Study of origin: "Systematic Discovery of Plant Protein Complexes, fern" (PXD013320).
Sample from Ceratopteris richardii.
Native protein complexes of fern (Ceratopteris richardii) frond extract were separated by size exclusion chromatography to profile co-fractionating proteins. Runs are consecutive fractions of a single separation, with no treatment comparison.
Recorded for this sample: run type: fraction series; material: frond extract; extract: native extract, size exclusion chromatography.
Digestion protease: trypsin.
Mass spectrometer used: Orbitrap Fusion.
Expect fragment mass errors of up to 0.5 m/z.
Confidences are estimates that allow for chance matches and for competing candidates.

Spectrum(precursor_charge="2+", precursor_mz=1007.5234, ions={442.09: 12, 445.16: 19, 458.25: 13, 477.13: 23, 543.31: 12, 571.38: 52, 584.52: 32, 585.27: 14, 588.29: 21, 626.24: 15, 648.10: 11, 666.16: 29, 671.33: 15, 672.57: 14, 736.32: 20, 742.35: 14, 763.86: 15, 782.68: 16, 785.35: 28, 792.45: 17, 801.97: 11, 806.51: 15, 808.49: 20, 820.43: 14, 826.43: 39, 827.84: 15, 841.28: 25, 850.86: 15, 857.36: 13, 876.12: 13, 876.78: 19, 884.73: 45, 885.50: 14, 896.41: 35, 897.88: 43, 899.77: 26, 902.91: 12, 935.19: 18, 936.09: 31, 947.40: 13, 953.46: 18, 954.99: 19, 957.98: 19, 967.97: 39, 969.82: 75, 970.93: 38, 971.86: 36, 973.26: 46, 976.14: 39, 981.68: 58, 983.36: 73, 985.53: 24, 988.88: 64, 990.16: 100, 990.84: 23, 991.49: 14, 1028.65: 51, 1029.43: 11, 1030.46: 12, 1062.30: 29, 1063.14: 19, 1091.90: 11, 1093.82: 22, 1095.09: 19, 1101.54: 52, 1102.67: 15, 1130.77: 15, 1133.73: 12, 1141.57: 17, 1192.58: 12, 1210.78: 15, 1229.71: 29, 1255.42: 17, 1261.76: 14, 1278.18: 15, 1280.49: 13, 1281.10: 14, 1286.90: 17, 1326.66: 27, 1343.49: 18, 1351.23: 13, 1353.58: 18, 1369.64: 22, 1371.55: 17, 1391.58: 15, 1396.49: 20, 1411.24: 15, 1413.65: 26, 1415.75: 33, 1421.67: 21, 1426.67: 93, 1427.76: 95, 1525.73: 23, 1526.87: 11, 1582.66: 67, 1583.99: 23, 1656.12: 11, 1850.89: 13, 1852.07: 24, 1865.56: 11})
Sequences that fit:
* FGQVGVGNNLDQNSPQLVK: 99%
Modifications: none
Chemical formula: C87H140N26O29
Intensity explained: 28%
Protein's organism: Ceratopteris richardii
Stretches of unproven order: F1-V4, P15-K19
Interpreted peaks:
584.52,y5+
671.33,y6+
785.35,y7+
1028.65,y9+
1141.57,y10+
1369.64,y12+
1426.67,y13+
1525.73,y14+
1582.66,y15+
588.29,b6+
1101.54,b11+
1229.71,b12+
1343.49,b13+
742.35,b8-NH3+
1326.66,b13-NH3+
1413.65,b14-NH3+
1850.89,b18-NH3+
571.38,y10++ or b6-NH3+
1102.67,b11+ M+1
1427.76,y13+ M+1
1526.87,y14+ M+1